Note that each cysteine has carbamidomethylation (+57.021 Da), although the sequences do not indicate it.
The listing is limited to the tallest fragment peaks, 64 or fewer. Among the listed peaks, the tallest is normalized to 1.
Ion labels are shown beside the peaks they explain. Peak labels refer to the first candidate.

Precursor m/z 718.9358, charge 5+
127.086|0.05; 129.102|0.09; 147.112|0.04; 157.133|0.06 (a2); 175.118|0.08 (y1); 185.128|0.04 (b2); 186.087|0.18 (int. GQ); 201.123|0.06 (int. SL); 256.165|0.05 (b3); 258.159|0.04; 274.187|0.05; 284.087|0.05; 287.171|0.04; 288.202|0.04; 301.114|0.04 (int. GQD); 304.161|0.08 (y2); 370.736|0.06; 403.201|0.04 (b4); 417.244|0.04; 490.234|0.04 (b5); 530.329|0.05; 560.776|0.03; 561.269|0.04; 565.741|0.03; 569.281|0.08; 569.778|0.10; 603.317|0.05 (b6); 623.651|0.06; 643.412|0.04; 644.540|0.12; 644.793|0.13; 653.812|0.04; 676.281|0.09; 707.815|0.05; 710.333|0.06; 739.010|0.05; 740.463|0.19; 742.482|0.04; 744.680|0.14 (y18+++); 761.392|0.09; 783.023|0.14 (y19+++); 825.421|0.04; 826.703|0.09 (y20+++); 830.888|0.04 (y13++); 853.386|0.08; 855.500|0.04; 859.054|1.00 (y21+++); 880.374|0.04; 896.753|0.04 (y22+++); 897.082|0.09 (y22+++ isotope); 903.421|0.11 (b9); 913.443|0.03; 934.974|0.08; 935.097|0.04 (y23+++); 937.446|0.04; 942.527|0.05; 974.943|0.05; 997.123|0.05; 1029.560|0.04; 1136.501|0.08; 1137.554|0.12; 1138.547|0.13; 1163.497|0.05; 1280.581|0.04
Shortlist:
1. AIAM(ox)SLGQDIPMDQRAESPEEVACRKEEEER [90%]
Mods: oxidation on M4
Molecular formula: C145H240N44O56S3
Error: -0.6 ppm
Intensity explained: 47%
Cleavages seen: 14 of 30
From protein: E3 ubiquitin-protein ligase HUWE1 (HUWE1, Q7Z6Z7)

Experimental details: The origin of the sample is Homo sapiens. Proteins were digested with trypsin. Ions fragmented via HCD.